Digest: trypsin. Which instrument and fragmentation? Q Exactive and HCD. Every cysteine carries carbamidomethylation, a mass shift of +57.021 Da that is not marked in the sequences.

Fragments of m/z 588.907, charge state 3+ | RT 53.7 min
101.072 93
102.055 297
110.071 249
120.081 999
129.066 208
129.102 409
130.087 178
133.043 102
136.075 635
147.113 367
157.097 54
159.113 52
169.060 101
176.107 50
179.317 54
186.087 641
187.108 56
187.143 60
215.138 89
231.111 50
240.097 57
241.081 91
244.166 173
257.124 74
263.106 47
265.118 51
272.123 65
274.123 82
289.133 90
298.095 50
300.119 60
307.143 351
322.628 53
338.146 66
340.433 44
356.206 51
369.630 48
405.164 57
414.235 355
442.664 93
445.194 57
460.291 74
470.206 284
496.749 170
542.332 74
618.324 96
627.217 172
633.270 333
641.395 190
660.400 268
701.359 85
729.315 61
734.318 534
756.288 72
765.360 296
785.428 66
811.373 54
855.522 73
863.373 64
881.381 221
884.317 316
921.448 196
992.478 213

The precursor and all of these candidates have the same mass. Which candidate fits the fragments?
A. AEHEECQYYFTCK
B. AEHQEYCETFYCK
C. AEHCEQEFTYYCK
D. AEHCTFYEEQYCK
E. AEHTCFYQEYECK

Final answer: C, AEHCEQEFTYYCK. The b and y ion matches total 6 for A, 4 for B, 10 for C, 5 for D and 4 for E.

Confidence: 99%
Labelled peaks:
Q immonium 101.072
E immonium 102.055
H immonium 110.071
F immonium 120.081
y1-H2O 129.102
y1-NH3 130.087
C(cam) immonium 133.043
Y immonium 136.075
y1 147.113
int(TY) 265.118
y2-H2O 289.133
int(HC) 298.095
y2 307.143
b3 338.146
b6-NH3²⁺ 369.630
b7²⁺ 442.664
y3 470.206
b5 627.217
y4 633.270
y5 734.318
y6-H2O 863.373
y6 881.381
b7 884.317